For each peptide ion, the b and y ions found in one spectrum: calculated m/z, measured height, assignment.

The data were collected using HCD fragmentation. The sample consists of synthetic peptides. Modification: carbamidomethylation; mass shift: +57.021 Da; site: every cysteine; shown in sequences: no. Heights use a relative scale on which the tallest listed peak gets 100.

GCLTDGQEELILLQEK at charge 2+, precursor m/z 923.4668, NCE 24
147.113	6	y(1)
218.059	67	b(2)
276.155	22	y(2)
331.143	35	b(3)
404.214	54	y(3)
432.191	31	b(4)
517.298	63	y(4)
547.218	17	b(5)
604.240	5	b(6)
630.382	100	y(5)
707.875	1	y(12) 2+
732.298	12	b(7)
743.466	32	y(6)
758.399	10	y(13) 2+
814.941	26	y(14) 2+
856.550	21	y(7)
861.341	8	b(8)
894.956	4	y(15) 2+
985.593	29	y(8)
990.383	7	b(9)
1103.467	14	b(10)
1114.635	47	y(9)
1216.551	23	b(11)
1242.694	15	y(10)
1299.715	55	y(11)
1329.635	14	b(12)
1414.742	57	y(12)
1442.720	10	b(13)
1515.790	59	y(13)
1570.778	3	b(14)
1628.874	11	y(14)
1699.821	1	b(15)

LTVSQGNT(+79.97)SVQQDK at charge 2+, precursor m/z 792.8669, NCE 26
147.113	12	y(1)
215.139	32	b(2)
262.140	24	y(2)
390.198	26	y(3)
401.239	11	b(4)
518.257	34	y(4)
529.298	13	b(5)
592.751	18	y(10) 2+
617.325	14	y(5)
636.267	29	y(11) 2+
685.801	44	y(12) 2+
704.357	20	y(6)
736.325	10	y(13) 2+
885.371	6	y(7)
999.414	16	y(8)
1056.436	100	y(9)
1271.526	70	y(11)
1370.595	10	y(12)

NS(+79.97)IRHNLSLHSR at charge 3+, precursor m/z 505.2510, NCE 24
175.119	8	y(1)
200.109	7	y(3) 2+
256.651	6	y(4) 2+
262.151	5	y(2)
282.049	3	b(2)
300.167	9	y(5) 2+
356.709	5	y(6) 2+
399.210	35	y(3)
401.671	13	b(6) 2+
413.730	15	y(7) 2+
458.213	20	b(7) 2+
482.260	6	y(8) 2+
501.729	4	b(8) 2+
512.294	31	y(4)
560.310	20	y(9) 2+
599.326	100	y(5)
616.852	17	y(10) 2+
712.410	17	y(6)

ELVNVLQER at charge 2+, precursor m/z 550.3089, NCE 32
175.119	12	y(1)
243.134	38	b(2)
304.162	9	y(2)
342.202	4	b(3)
432.220	27	y(3)
456.245	3	b(4)
545.304	74	y(4)
555.314	4	b(5)
644.373	35	y(5)
758.416	100	y(6)
857.484	59	y(7)
970.568	1	y(8)

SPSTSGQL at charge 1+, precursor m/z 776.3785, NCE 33
132.102	2	y(1)
185.092	100	b(2)
260.160	25	y(2)
272.124	43	b(3)
317.182	18	y(3)
373.172	59	b(4)
404.214	14	y(4)
460.204	41	b(5)
505.262	18	y(5)
517.225	25	b(6)
645.284	52	b(7)
689.346	34	y(7)

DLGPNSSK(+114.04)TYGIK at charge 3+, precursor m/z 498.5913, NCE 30
147.113	18	y(1)
229.118	27	b(2)
260.197	4	y(2)
286.140	4	b(3)
317.218	12	y(3)
412.237	1	y(6) 2+
455.753	2	y(7) 2+
480.282	12	y(4)
499.269	10	y(8) 2+
556.291	5	y(9) 2+
581.329	20	y(5)
604.817	48	y(10) 2+
633.328	100	y(11) 2+
689.870	2	y(12) 2+
823.467	10	y(6)
910.499	13	y(7)
997.531	21	y(8)
1111.574	14	y(9)

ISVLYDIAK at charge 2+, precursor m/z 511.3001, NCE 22
147.113	3	y(1)
201.123	64	b(2)
218.150	3	y(2)
300.192	19	b(3)
331.234	3	y(3)
411.242	23	y(7) 2+
413.276	10	b(4)
446.261	7	y(4)
454.758	2	y(8) 2+
576.339	1	b(5)
609.324	51	y(5)
691.366	1	b(6)
722.408	74	y(6)
821.477	100	y(7)
908.509	80	y(8)

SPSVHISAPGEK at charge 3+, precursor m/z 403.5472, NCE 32
147.113	23	y(1)
185.092	23	b(2)
215.618	13	y(4) 2+
254.629	2	b(5) 2+
272.124	3	b(3)
276.155	7	y(2)
311.171	9	b(6) 2+
333.177	14	y(3)
351.195	2	y(7) 2+
371.193	1	b(4)
419.725	60	y(8) 2+
430.230	100	y(4)
469.259	5	y(9) 2+
501.267	19	y(5)
508.251	8	b(5)
512.775	27	y(10) 2+
561.301	15	y(11) 2+
588.299	73	y(6)
621.336	3	b(6)
701.383	37	y(7)
779.405	1	b(8)
838.442	12	y(8)
1024.542	1	y(10)

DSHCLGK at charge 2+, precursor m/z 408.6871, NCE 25
147.113	17	y(1)
203.066	8	b(2)
204.134	23	y(2)
307.658	100	y(5) 2+
317.218	9	y(3)
340.125	12	b(3)
351.174	71	y(6) 2+
477.249	41	y(4)
500.156	16	b(4)
613.240	10	b(5)
614.308	31	y(5)
670.261	20	b(6)
701.340	2	y(6)

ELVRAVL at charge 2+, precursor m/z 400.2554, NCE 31
132.102	61	y(1)
231.170	5	y(2)
243.134	8	b(2)
458.309	37	y(4)
498.303	14	b(4)
557.377	100	y(5)
569.341	19	b(5)
668.409	12	b(6)
670.461	14	y(6)

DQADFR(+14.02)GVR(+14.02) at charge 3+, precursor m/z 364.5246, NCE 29
189.135	7	y(1)
244.093	5	b(2)
258.174	7	y(4) 2+
288.203	1	y(2)
331.708	100	y(5) 2+
345.224	11	y(3)
389.222	23	y(6) 2+
424.741	33	y(7) 2+
488.770	2	y(8) 2+

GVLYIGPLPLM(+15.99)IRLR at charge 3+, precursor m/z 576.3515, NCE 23
157.097	7	b(2)
270.181	23	b(3)
433.245	16	b(4)
546.329	10	b(5)
562.852	32	y(9) 2+
591.363	100	y(10) 2+
603.350	5	b(6)
647.905	72	y(11) 2+
729.437	45	y(12) 2+
785.979	16	y(13) 2+

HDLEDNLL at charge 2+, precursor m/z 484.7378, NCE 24
132.102	23	y(1)
245.186	7	y(2)
253.093	1	b(2)
305.627	2	b(5) 2+
362.648	4	b(6) 2+
366.177	4	b(3)
419.190	4	b(7) 2+
495.220	12	b(4)
610.247	12	b(5)
724.290	100	b(6)
837.374	38	b(7)